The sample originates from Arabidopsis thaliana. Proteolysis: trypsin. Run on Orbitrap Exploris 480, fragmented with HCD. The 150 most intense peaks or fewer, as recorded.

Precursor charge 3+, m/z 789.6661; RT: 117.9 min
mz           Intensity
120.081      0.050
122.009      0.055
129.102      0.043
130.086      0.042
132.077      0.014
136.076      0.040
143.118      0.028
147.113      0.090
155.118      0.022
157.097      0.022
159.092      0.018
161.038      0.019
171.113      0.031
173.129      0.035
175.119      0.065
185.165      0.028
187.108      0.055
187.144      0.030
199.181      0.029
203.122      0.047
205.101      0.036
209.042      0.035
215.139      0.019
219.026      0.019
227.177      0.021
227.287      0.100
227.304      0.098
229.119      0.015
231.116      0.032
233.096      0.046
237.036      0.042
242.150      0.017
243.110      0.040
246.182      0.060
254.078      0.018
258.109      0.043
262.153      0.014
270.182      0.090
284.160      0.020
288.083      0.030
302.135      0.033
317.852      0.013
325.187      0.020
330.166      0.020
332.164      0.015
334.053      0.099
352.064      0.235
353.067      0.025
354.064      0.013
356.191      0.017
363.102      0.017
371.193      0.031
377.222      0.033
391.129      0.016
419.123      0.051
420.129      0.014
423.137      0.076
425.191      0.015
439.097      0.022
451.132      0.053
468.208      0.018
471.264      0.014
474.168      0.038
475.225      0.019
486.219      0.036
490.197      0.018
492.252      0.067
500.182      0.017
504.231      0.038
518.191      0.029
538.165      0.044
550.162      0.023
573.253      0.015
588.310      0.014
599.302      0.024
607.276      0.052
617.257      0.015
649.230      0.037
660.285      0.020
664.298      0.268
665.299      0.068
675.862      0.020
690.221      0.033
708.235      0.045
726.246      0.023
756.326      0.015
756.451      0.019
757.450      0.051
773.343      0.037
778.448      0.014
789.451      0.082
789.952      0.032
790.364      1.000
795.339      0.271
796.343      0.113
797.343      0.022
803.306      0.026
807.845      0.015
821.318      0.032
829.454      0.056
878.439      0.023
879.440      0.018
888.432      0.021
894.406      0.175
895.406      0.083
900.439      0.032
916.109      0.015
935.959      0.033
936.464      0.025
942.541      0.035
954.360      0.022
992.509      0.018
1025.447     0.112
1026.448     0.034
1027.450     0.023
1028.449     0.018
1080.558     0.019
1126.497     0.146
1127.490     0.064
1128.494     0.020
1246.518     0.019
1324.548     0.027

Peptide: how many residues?
The peptide is 22 residues long.

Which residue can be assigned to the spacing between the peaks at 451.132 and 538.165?
gap=87.033; residue=serine (S); residue mass=87.032

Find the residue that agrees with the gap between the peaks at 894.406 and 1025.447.
Observed 131.041, residue mass 131.040, matched to methionine (M).

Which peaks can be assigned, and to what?
m/z 122.009: a_1
m/z 129.102: y_1-H2O
m/z 130.086: y_1-NH3
m/z 147.113: y_1
m/z 187.108: internal VS
m/z 187.144: internal TI-CO
m/z 203.122: internal MV-CO
m/z 205.101: internal TM-CO
m/z 209.042: a_2
m/z 215.139: internal TI
m/z 219.026: b_2-H2O
m/z 229.119: internal ID
m/z 231.116: internal MV
m/z 233.096: internal TM
m/z 237.036: b_2
m/z 246.182: y_2
m/z 288.083: internal GDD
m/z 302.135: internal SDV
m/z 330.166: internal TID
m/z 332.164: internal TMV
m/z 334.053: b_3-H2O
m/z 352.064: b_3
m/z 353.067: b_3 iso1
m/z 377.222: y_3
m/z 419.123: internal MGDD
m/z 420.129: internal MGDD iso1
m/z 423.137: a_4
m/z 451.132: b_4
m/z 475.225: y_4-NH3
m/z 492.252: y_4
m/z 538.165: b_5
m/z 607.276: y_5
m/z 664.298: y_6
m/z 665.299: y_6 iso1
m/z 708.235: b_7-H2O
m/z 726.246: b_7
m/z 756.326: y_14-NH3^2
m/z 795.339: y_7
m/z 796.343: y_7 iso1
m/z 797.343: y_7 iso2
m/z 821.318: b_8-H2O
m/z 894.406: y_8
m/z 895.406: y_8 iso1
m/z 954.360: b_9
m/z 1025.447: y_9
m/z 1026.448: y_9 iso1
m/z 1027.450: y_9 iso2
m/z 1028.449: y_9 iso3
m/z 1126.497: y_10
m/z 1324.548: b_13-H2O

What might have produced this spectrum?
C[Methylthio]SDVSSTIDSSLTMVMGDDMVK
Estimated probability: 0.99

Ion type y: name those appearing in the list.
y1, y2, y3, y4, y5, y6, y7, y8, y9 and y10.

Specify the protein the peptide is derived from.
Glyceraldehyde-3-phosphate dehydrogenase GAPA2, chloroplastic (GAPA2, Q9LPW0), residues 351 to 372 (other genes whose proteins hold it: 2).

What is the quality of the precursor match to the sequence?
By calculation the m/z is 789.6679, which means an error of -2.3 ppm.